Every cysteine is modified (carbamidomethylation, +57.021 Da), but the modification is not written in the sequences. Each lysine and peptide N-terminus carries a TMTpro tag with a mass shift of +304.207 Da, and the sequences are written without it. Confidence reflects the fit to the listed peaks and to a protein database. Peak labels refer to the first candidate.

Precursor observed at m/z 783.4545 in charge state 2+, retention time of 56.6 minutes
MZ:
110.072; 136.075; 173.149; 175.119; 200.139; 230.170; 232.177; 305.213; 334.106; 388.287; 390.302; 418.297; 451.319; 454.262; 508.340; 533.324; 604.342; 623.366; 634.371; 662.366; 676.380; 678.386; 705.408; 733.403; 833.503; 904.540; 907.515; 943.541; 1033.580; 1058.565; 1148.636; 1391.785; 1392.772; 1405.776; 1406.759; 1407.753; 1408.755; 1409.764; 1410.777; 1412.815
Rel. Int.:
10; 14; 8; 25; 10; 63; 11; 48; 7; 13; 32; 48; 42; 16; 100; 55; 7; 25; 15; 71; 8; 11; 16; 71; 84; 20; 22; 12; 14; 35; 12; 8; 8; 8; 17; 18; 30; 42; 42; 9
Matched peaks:
451.319: y1
508.340: y2
623.366: y3
833.503: y5
904.540: y6
1033.580: y7
418.297: b1
533.324: b2
662.366: b3
733.403: b4
943.541: b6
1058.565: b7
390.302: a1
634.371: a3
705.408: a4
305.213: whole tag
Putative IDs:
  IDEAPLDGK (prob. 99%)
PTMs: only the fixed ones; Calculated mass: 1564.8958 Da; Mass error: -0.8 ppm; Intensity explained: 62%; Bond coverage: 7 of 8

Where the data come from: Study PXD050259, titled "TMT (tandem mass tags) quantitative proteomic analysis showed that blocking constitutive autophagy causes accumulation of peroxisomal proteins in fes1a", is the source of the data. Taxon: Arabidopsis thaliana. The study asks how autophagy contributes to acquired thermotolerance in Arabidopsis lacking the HSP70 co-chaperone FES1a. atg7 and atg7 fes1a seedlings were heat-acclimated, exposed to lethal heat stress and allowed to recover for 24 h, with unstressed seedlings as controls, in three biological replicates. Proteomes were compared by TMT quantitative proteomics. Experimental condition: material: seedlings; medium: MS solid medium. Digestion enzyme: trypsin. Measured on Q Exactive HF (HCD).